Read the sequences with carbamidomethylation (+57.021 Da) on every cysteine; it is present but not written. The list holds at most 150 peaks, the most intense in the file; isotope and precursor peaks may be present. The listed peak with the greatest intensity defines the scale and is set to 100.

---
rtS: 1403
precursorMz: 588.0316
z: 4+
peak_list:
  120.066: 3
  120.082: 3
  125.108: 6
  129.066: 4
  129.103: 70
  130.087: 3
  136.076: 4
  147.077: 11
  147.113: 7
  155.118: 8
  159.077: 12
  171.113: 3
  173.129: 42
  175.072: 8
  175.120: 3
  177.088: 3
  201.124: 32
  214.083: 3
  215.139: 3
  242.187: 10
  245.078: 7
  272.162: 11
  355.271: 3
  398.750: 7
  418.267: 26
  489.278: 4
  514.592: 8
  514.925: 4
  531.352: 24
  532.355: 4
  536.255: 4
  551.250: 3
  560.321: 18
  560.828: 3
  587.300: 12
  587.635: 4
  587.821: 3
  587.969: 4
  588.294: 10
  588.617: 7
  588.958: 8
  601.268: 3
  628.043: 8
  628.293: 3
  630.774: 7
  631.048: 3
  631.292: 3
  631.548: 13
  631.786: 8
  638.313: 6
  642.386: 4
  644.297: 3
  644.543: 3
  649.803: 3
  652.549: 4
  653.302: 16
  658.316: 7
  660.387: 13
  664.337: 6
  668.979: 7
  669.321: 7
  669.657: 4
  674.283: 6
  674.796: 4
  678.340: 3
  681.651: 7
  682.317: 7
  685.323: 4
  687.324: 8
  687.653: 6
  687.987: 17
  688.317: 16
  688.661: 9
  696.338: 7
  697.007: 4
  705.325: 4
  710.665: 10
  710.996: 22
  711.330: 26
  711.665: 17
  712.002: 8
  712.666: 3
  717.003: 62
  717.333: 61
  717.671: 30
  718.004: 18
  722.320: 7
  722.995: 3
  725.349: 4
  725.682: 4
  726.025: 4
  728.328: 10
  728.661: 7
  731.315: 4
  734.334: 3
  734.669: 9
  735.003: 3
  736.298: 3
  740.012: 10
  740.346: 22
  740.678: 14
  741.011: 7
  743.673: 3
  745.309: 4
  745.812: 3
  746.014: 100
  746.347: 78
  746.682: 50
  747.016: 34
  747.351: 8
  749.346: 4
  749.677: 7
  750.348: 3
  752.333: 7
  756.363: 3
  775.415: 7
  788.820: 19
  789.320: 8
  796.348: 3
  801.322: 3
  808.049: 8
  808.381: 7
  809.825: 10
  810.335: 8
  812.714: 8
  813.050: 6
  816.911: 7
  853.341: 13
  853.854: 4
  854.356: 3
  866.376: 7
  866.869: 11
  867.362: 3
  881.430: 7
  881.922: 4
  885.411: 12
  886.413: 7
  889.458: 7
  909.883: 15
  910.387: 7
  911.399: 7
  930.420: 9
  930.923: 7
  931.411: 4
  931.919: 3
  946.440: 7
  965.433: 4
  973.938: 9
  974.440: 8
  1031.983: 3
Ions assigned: 120.07 -> y1, 177.09 -> y2, 418.27 -> y4, 531.35 -> y5, 660.39 -> y6, 775.42 -> y7, 889.46 -> y8, 631.79 -> y11²⁺, 816.91 -> y14²⁺, 881.43 -> y15²⁺, 668.98 -> y17³⁺, 687.99 -> y18³⁺, 717.00 -> y19³⁺, 746.01 -> y20³⁺, 201.12 -> b2, 909.88 -> b16²⁺, 687.32 -> b18³⁺, 159.08 -> y2-H2O, 272.16 -> y3-H2O, 642.39 -> y6-H2O, 722.32 -> b13-NH3²⁺, 173.13 -> a2, 147.08 -> internal SS-CO, 171.11 -> internal IG, 175.07 -> internal SS, 242.19 -> internal IK, 245.08 -> internal ED, 355.27 -> internal IKI, 532.36 -> y5 13C, 687.65 -> b18³⁺ 13C, 688.32 -> y18³⁺ 13C, 717.33 -> y19³⁺ 13C, 717.67 -> y19³⁺ 13C2, 718.00 -> y19³⁺ 13C3, 746.35 -> y20³⁺ 13C, 746.68 -> y20³⁺ 13C2, 747.02 -> y20³⁺ 13C3, 910.39 -> b16²⁺ 13C
Hits:
1) LSSGNEENKKEEDNDEIKIGT: 99%
Chemical formula: C95H157N27O42
Precursor error: -0.3 ppm
Share of listed intensity explained: 49%
Backbone bonds with an ion: 15 of 20
Stretches of unproven order: N5-E6, N8-K10, E11-D13

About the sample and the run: The sample material stems from Homo sapiens. Frag. method: HCD.